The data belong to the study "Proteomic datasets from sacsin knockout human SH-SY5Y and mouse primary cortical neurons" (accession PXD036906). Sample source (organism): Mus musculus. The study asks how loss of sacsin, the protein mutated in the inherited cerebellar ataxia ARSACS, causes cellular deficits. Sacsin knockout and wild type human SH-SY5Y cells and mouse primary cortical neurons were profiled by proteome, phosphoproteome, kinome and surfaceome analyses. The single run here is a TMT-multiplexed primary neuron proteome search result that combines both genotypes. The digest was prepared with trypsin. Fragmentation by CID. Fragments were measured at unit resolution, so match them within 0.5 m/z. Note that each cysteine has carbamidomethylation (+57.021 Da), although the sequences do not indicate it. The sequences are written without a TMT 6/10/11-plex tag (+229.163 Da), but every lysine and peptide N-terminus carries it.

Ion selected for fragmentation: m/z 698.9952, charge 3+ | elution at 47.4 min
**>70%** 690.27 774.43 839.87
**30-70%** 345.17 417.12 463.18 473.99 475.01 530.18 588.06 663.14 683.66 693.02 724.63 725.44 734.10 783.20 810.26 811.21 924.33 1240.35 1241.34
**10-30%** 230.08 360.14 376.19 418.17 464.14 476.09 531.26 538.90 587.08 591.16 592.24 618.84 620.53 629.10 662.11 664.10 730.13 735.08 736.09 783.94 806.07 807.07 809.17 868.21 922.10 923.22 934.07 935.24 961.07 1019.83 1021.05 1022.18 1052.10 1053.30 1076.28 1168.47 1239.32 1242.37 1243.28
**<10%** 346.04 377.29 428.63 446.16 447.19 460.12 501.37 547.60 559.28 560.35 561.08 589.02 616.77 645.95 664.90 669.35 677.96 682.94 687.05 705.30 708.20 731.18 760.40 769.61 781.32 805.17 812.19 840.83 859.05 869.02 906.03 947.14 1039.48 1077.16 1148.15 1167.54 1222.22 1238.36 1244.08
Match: HFCCLECETVLGGQR (prob. 0.99)
Molecular formula: C84[13C]4H140N25[15N]O27S3; Monoisotopic mass: 2093.9648 Da; Share of listed intensity explained: 30%; Bond coverage: 8 of 14; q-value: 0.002; Source protein: Prickle-like protein 1 (Prickle1, Q3U5C7); Position in protein: 215-229; Protein's organism: Mus musculus; Order not fixed by the main ion series: H1-E6, G13-Q14
Marked peaks: b(10)-H2O++ 774.43, b(11)++ 839.87, y(5) 530.18, y(4) 417.12, b(9)++ 734.10, b(10)++ 783.20, prec-H2O+++ 693.02, b(8)++ 683.66, b(6)++ 538.90, b(7)++ 618.84, y(3) 360.14, b(14)++ 961.07, y(5) isotope 531.26, y(4) isotope 418.17, y(9)-H2O++ 501.37